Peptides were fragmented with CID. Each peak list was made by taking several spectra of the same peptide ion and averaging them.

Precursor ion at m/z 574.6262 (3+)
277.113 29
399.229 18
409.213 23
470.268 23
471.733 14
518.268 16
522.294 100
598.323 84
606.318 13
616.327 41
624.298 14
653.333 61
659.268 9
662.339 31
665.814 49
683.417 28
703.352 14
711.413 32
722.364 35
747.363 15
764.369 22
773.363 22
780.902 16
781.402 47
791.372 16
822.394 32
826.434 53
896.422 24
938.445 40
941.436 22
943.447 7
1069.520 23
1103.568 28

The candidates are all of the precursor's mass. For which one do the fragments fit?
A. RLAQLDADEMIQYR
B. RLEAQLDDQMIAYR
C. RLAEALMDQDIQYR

Answer: B

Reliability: secure, 99%
Identified fragments: b3 (399.23), y3 (409.21), b4 (470.27), y4 (522.29), b5 (598.32), y5 (653.33), y11^2 (662.34), a6 (683.42), b6 (711.41), y6-NH3 (764.37), y6 (781.40), b7 (826.43), y7 (896.42), b8 (941.44), b9 (1069.52)